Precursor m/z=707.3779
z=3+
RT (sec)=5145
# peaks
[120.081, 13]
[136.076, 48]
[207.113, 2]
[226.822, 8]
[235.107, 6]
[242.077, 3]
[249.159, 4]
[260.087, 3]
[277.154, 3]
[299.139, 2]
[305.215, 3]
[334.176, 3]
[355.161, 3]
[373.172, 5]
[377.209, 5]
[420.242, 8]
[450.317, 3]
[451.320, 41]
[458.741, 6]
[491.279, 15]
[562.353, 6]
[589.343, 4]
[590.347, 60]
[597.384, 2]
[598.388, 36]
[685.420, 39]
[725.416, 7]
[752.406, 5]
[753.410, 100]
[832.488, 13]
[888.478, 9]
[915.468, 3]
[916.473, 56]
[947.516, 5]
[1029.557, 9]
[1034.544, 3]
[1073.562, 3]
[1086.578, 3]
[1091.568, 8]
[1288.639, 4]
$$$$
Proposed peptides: {"(tmtpro)-DAVYYLGSDFSFK(tmtpro)": "99%"}
PTMs: a TMTpro tag on the N-terminus and a TMTpro tag on K13
Chemical formula: C88[13C]14H148N16[15N]4O28
Monoisotopic mass: 2119.1123 Da
Cleavages seen: 12 of 12
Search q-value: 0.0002
From protein: Electron transfer flavoprotein-ubiquinone oxidoreductase (etf-QO, Q6MPB3)
Species: Bdellovibrio bacteriovorus
Assigned peaks: 120.081 [imm F], 136.076 [imm Y], 207.113 [internal-FS-CO], 235.107 [internal-FS], 242.077 [internal-GSD-H2O], 249.159 [internal-YL-CO], 260.087 [internal-GSD], 277.154 [internal-YL], 305.215 [tag ion], 334.176 [internal-AVY], 373.172 [internal-LGSD], 420.242 [b1], 451.320 [y1], 491.279 [b2], 562.353 [a3], 590.347 [b3], 598.388 [y2], 685.420 [y3], 725.416 [a4], 753.410 [b4], 832.488 [y4], 888.478 [a5], 916.473 [b5], 947.516 [y5], 1029.557 [b6], 1034.544 [y6], 1073.562 [y7-H2O], 1086.578 [b7], 1091.568 [y7], 1288.639 [b9]

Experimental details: The origin of the sample is Bdellovibrio bacteriovorus HD100. The protease used was trypsin. The instrument in this experiment was Orbitrap Fusion Lumos.